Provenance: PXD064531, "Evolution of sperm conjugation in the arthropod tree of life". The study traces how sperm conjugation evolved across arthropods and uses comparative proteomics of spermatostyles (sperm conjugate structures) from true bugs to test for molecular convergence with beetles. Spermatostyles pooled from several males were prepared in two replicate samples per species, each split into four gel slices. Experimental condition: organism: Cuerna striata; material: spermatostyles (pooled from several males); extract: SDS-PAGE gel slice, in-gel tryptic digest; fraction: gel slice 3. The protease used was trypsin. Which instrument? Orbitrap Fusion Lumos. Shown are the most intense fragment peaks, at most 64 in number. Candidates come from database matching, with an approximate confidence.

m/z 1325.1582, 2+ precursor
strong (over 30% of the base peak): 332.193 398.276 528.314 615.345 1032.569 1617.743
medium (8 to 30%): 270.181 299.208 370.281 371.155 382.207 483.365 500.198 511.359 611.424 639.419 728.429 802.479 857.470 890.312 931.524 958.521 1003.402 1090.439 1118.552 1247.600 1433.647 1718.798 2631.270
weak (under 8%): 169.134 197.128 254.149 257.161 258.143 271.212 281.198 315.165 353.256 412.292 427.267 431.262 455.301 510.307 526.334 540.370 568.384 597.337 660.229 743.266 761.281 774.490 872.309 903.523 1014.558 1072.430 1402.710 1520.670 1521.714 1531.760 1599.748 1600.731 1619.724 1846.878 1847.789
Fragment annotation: 332.193 (y3 +GQK) | 431.262 (y4 +V) | 528.314 (y5 +P) | 615.345 (y6 +S) | 728.429 (y7 +L) | 857.470 (y8 +E) | 958.521 (y9 +T) | 1118.552 (y10 +C[Carbamidomethyl]) | 1247.600 (y11 +E) | 1433.647 (y13 +GE) | 1617.743 (y15 +PS) | 1718.798 (y16 +T) | 299.208 (b3 +KGL) | 398.276 (b4 +V) | 511.359 (b5 +I) | 568.384 (b6 +G) | 639.419 (b7 +A) | 802.479 (b8 +Y) | 931.524 (b9 +E) | 1032.569 (b10 +T) | 1402.710 (b14) | 1531.760 (b15 +E) | 257.161 (y2-H2O) | 258.143 (y2-NH3) | 315.165 (y3-NH3) | 597.337 (y6-H2O) | 1599.748 (y15-H2O) | 1600.731 (y15-NH3) | 281.198 (b3-H2O) | 1014.558 (b10-H2O) | 271.212 (a3) | 370.281 (a4) | 483.365 (a5) | 611.424 (a7) | 774.490 (a8) | 903.523 (a9) | 169.134 (internal-PV-CO) | 197.128 (internal-PV) | 254.149 (internal-PVG) | 270.181 (internal-GLV) | 371.155 (internal-PSGE) | 382.207 (internal-PVGQ) | 500.198 (internal-PSGEE) | 660.229 (internal-PSGEEC[Carbamidomethyl])
Top hit: KGLVIGAYETPSGEEC[Carbamidomethyl]TELSPVGQK (99%)
Formula: C114H185N29O41S
Mass error: +0.6 ppm
Share of listed intensity explained: 85%
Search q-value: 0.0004
Order not shown by the fragments: K1-L3, P11-S12, G13-E14, G23-K25